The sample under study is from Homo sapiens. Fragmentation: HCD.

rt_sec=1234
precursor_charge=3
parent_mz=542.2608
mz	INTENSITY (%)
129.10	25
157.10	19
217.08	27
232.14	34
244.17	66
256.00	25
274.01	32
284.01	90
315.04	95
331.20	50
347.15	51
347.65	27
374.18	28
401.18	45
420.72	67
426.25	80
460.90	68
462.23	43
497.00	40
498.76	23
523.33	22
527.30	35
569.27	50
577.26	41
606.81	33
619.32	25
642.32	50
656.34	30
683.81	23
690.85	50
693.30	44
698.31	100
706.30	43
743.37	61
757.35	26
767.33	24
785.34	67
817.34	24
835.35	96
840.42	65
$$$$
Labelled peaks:
426.25	y4
527.30	y5 +T
656.34	y6 +E
743.37	y7 +S
840.42	y8 +P
420.72	y8(2+)
401.18	b3 +RDE
569.27	b5 +PA
698.31	b6 +E
785.34	b7 +S
767.33	b7-H2O
757.35	a7
Proposed peptides:
1) RDEPAESPSETPGPR, 0.99
PTMs: none
Formula: C66H105N21O27
Calculated mass: 1623.7489 Da
Mass error: +7.2 ppm
Matched intensity: 35%
From protein: Opioid growth factor receptor (OGFR, Q9NZT2)
Residues: 591-605
Species: Homo sapiens
Precursor neutral mass: 1623.761 Da